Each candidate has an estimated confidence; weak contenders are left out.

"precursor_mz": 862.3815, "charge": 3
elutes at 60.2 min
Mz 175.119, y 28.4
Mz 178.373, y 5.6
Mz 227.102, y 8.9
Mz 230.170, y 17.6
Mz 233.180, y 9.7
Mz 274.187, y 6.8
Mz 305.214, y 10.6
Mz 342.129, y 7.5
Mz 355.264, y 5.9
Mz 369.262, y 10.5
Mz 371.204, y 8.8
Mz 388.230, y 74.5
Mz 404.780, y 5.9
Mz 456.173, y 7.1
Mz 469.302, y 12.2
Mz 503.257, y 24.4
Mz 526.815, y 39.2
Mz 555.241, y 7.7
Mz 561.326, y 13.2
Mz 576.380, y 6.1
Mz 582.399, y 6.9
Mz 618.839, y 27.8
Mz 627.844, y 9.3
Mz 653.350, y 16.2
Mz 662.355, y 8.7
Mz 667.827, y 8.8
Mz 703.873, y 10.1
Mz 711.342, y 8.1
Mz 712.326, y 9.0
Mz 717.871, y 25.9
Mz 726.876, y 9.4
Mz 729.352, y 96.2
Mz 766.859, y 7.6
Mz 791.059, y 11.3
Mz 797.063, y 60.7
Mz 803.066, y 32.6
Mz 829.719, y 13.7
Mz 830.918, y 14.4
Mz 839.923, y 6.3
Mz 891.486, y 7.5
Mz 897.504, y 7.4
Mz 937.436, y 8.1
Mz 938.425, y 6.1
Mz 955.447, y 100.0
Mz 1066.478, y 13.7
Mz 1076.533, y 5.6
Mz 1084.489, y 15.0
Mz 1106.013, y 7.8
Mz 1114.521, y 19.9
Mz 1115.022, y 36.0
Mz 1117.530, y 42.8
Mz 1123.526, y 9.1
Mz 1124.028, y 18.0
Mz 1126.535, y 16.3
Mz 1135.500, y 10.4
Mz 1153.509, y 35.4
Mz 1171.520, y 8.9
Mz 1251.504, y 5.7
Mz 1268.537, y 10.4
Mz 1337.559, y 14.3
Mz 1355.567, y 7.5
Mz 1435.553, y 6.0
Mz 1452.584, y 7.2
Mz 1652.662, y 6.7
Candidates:
1. (+304.21)-K(+304.21)AEDS(+79.97)DS(+79.97)EPEPEDNVR (0.99)
Elemental formula: C88[13C]14H165N23[15N]4O46P2
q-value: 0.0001
Protein match: 5'-3' exoribonuclease 2 (Xrn2, Q9DBR1)
Organism: Mus musculus
Precursor neutral mass: 2584.123 Da
Assigned peaks:
175.119,y1
274.187,y2
388.230,y3
503.257,y4
729.352,y6
955.447,y8
1084.489,y9
369.262,b1^2
404.780,b2^2
469.302,b3^2
526.815,b4^2
667.827,b6^2
371.204,y3-NH3
711.342,y6-H2O
712.326,y6-NH3
937.436,y8-H2O
938.425,y8-NH3
1066.478,y9-H2O
1153.509,y10-H3PO4
1268.537,y11-H3PO4
561.326,b5-H3PO4^2
618.839,b6-H3PO4^2
766.859,b8-H3PO4^2
829.719,precursor-H3PO4^3
227.102,EP internal
342.129,PED internal
456.173,PEDN internal
555.241,PEDNV internal
305.214,tag ion

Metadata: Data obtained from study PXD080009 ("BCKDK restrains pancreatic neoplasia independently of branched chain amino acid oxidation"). The sample was sourced from Mus musculus. Mouse pancreas tissue from a KRAS G12D PanIN model was analysed to study the role of BCKDK and BCKDH complex loss in pancreatic neoplasia. Phosphopeptides were enriched and quantified with TMT 16-plex labelling. Sample details: material: pancreas tissue; extract: phosphopeptide enrichment (Fe-NTA). For digestion, trypsin was used. Instrument: Orbitrap Fusion Lumos; fragmentation: HCD.